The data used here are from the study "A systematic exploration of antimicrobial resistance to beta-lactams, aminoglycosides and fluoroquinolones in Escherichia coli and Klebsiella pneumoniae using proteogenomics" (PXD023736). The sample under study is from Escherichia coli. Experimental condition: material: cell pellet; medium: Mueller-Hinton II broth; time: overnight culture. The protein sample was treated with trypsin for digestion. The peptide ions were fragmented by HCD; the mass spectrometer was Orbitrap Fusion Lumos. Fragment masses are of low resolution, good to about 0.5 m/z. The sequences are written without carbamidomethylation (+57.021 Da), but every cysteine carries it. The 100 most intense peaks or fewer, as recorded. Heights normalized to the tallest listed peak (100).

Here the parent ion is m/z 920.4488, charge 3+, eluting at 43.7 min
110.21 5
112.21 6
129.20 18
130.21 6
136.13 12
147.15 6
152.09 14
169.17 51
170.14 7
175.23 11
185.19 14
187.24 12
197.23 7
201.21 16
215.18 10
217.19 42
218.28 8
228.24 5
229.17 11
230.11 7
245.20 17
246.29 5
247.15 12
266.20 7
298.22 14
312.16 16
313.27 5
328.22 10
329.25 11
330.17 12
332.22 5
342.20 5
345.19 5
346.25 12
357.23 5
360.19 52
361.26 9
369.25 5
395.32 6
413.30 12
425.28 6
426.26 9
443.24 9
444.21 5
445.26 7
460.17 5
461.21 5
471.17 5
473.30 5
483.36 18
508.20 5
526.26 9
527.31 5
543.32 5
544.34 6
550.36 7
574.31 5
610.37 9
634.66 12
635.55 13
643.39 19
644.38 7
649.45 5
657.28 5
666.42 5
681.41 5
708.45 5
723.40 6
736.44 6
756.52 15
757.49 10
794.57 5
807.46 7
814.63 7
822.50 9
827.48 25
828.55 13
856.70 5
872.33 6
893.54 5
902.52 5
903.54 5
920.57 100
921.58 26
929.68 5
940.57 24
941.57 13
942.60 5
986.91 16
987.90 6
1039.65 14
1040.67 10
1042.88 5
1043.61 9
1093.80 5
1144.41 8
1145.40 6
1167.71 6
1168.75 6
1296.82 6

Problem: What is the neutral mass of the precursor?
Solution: Applying (m/z − 1.00728) × 3 yields 2758.325 Da.

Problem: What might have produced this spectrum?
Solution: LMDLTTLNDDDTDEKVIALCHQAK
ID confidence: 99%
Other candidates: none found

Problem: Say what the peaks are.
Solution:
- 147.15: y(1)
- 346.25: y(3)
- 483.36: y(4)
- 643.39: y(5)
- 756.52: y(6)
- 827.48: y(7)
- 940.57: y(8)
- 1039.65: y(9)
- 1167.71: y(10)
- 1296.82: y(11)
- 814.63: y(14)(2+)
- 929.68: y(16)(2+)
- 986.91: y(17)(2+)
- 1093.80: y(19)(2+)
- 1144.41: y(20)(2+)
- 245.20: b(2)
- 360.19: b(3)
- 473.30: b(4)
- 574.31: b(5)
- 902.52: b(8)
- 129.20: y(1)-H2O
- 201.21: y(2)-NH3
- 328.22: y(3)-H2O
- 329.25: y(3)-NH3
- 342.20: b(3)-H2O
- 217.19: a(2)
- 332.22: a(3)
- 110.21: imm(H)
- 361.26: b(3)+i
- 644.38: y(5)+i
- 757.49: y(6)+i
- 828.55: y(7)+i
- 941.57: y(8)+i
- 1040.67: y(9)+i

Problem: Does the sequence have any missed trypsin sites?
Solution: Total missed: 1 (after K15).